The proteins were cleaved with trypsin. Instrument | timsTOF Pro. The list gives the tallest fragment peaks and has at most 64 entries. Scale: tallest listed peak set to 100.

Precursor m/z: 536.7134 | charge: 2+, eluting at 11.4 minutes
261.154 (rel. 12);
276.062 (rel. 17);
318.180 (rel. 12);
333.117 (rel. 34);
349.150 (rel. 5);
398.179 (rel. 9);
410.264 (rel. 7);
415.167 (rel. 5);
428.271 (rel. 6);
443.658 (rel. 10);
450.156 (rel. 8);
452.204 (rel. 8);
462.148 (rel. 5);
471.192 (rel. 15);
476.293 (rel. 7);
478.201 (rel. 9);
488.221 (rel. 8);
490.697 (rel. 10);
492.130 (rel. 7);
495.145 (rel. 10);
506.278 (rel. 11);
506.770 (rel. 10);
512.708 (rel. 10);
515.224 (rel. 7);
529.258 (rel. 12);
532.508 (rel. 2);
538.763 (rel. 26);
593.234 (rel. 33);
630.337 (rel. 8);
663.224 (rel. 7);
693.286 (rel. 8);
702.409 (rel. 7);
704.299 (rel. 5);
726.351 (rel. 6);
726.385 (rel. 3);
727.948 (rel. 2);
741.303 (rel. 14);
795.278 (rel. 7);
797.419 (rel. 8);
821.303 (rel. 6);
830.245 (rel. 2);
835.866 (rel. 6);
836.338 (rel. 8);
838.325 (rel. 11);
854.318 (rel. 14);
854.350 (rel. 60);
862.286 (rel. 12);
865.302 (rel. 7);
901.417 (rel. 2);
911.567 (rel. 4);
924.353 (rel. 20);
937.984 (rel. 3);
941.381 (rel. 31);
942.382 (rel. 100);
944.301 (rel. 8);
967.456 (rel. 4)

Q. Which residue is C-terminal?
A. Lysine, symbol K.

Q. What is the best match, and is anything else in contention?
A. MSNFDC[+57.0215]GNK
Reliability: 99%

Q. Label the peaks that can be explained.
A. 854.350 -> y7 | 333.117 -> b3 | 593.234 -> y5 | 941.381 -> y8 | 924.353 -> y8-NH3 | 471.192 -> y8(2+) | 318.180 -> y3 | 261.154 -> y2 | 478.201 -> y4 | 836.338 -> y7-H2O | 349.150 -> int. SNF

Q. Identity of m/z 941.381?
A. The ion at m/z 941.381 is y8, corresponding to the last 8 residues (SNFDCGNK), charge 1+.

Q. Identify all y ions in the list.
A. y2, y3, y4, y5, y7 and y8.

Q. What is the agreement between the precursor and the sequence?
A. The theoretical value, m/z 536.7130, yields a relative error of +0.8 ppm.